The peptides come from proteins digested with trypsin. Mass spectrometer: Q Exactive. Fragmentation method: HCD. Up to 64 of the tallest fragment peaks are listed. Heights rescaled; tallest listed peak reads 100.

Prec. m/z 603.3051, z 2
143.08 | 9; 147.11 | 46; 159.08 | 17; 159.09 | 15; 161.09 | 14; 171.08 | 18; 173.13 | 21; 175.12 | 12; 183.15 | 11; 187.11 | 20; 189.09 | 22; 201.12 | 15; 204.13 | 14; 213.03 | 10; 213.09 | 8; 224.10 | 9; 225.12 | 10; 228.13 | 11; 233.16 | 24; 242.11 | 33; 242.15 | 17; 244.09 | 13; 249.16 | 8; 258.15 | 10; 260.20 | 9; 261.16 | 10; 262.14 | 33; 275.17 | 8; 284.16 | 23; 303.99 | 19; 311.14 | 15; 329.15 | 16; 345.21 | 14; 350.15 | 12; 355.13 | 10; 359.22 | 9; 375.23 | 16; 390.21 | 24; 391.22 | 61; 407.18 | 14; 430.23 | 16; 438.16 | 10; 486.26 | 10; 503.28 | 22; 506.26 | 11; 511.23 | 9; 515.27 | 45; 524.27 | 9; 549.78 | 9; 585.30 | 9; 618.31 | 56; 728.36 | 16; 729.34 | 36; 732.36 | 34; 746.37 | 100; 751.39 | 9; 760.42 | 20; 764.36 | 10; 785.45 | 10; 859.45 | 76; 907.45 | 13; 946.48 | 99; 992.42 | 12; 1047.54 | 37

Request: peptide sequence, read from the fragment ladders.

At charge 2+, a precursor m/z of 603.3051 gives a neutral mass of 1204.596 Da.

We read the y series from the C-terminus, starting from water plus a proton (19.018):
y1 147.11: +128.09 = K
y2 262.14: +115.03 = D
y3 375.23: +113.09 = L/I
y4 503.28: +128.05 = Q
y5 618.31: +115.03 = D
y6 746.37: +128.06 = Q
y7 859.45: +113.08 = L/I
y8 946.48: +87.03 = S
y9 1047.54: +101.06 = T
MH+ exceeds the last y ion by 158.06, corresponding to possibly A + S, or G + T

These singly charged ions give only part of the sequence: [158.06 Da]TSLQDQLDK. L is written for L/I.

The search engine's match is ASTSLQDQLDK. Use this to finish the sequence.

- AS: calculated 158.069, observed 158.06
Calculated mass 1204.594 Da; observed 1204.596 Da.

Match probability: 0.99
Marked peaks: y1 at 147.11; y2 at 262.14; y3 at 375.23; y4 at 503.28; y5 at 618.31; y6 at 746.37; y7 at 859.45; y7++ at 430.23; y8 at 946.48; y9 at 1047.54; y9++ at 524.27; b2 at 159.08; y4-NH3 at 486.26; y6-H2O at 728.36; y6-NH3 at 729.34; y9-H2O++ at 515.27; b3-H2O at 242.11; b4-H2O at 329.15; int(ST-CO) at 161.09; int(ST-H2O) at 171.08; int(SL-CO) at 173.13; int(ST) at 189.09; int(SL) at 201.12; int(LQ) at 242.15; int(QD) at 244.09